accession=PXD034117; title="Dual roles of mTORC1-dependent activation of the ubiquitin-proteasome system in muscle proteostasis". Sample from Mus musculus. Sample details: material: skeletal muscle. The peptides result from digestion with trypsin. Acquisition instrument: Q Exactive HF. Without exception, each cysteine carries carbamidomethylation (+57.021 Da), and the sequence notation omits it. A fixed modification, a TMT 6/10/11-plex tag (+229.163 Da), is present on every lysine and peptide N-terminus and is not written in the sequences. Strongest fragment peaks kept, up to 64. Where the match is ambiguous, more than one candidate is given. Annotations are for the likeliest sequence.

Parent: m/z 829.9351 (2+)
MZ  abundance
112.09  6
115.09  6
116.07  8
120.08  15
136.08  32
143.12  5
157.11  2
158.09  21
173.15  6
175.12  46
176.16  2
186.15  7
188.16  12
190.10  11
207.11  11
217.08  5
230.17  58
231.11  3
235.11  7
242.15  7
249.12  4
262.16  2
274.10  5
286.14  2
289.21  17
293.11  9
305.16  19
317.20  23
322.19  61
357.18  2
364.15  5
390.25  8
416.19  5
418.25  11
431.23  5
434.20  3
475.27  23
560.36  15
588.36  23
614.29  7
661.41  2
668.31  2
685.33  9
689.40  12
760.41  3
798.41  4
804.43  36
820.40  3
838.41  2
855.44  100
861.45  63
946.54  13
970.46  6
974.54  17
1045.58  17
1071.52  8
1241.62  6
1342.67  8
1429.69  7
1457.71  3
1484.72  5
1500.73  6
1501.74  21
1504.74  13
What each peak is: 112.09 = immonium R-NH3 | 120.08 = immonium F | 136.08 = immonium Y | 157.11 = y1-H2O | 158.09 = y1-NH3 | 175.12 = y1 | 207.11 = int(AY-CO) | 217.08 = int(TD) | 230.17 = cleaved tag | 235.11 = int(AY) | 242.15 = int(GIA) | 274.10 = int(TDG) | 286.14 = int(DGI) | 289.21 = a1 | 293.11 = int(YE) | 305.16 = y2-NH3 | 317.20 = b1 | 322.19 = y2 | 357.18 = int(DGIA) | 364.15 = int(AYE) | 390.25 = a2 | 418.25 = b2 | 434.20 = y3-NH3 | 475.27 = b3 | 560.36 = a4 | 588.36 = b4 | 614.29 = y4 | 661.41 = a5 | 668.31 = y5-NH3 | 685.33 = y5 | 689.40 = b5 | 804.43 = b6 | 838.41 = y7-NH3 | 855.44 = y7 | 861.45 = b7 | 946.54 = a8 | 970.46 = y8 | 974.54 = b8 | 1045.58 = b9 | 1071.52 = y9 | 1241.62 = y11 | 1342.67 = y12
Likeliest peptide: STGLTDGIAYEFR
Confidence: 99%
PTMs: only the fixed ones
Formula: C71[13C]4H116N17[15N]O24
Mass error: +2.5 ppm
From protein: Titin (Ttn, A2ASS6)
Protein positions: 23109-23121
Protein's organism: Mus musculus
Neutral mass: 1657.856 Da
Order taken from the database: Y10-E11